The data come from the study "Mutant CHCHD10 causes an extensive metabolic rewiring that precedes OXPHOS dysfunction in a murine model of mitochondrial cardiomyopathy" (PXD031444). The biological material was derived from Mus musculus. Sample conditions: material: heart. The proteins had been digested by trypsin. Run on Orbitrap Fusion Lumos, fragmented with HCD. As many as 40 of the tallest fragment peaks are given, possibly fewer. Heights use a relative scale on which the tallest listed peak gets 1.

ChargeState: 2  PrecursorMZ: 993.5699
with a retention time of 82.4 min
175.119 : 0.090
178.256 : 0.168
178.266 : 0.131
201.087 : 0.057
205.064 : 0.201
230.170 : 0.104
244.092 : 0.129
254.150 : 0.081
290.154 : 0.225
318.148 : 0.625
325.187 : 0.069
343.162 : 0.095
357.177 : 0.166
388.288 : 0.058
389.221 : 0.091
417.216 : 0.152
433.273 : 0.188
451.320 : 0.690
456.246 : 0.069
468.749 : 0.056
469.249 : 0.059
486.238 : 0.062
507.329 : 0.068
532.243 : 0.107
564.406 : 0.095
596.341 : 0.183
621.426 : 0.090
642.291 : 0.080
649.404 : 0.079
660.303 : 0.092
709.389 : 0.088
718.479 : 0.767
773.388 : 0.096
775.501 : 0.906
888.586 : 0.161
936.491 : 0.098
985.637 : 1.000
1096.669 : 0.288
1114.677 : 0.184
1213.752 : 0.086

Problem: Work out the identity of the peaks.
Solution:
- y1 +K[TMTpro], 451.320
- y2 +I, 564.406
- y3 +G, 621.426
- y4 +P, 718.479
- y5 +G, 775.501
- y6 +L, 888.586
- y7 +P, 985.637
- y8 +E, 1114.677
- y9 +V, 1213.752
- b2 +M[Oxidation]G, 205.064
- b3 +L, 318.148
- b4 +V, 417.216
- b5 +D, 532.243
- b6 +Q, 660.303
- b7 +L, 773.388
- y8-H2O, 1096.669
- b3-CH4SO, 254.150
- b6-H2O, 642.291
- b7-CH4SO, 709.389
- a3, 290.154
- a4, 389.221
- int. DQ, 244.092
- int. LGPG, 325.187
- int. VDQ, 343.162
- int. DQL, 357.177
- int. LVDQ, 456.246

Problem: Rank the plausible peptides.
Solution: M[Oxidation]GLVDQLVEPLGPGIK[TMTpro]
Estimated confidence: 99%

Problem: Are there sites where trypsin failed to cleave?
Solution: There are none.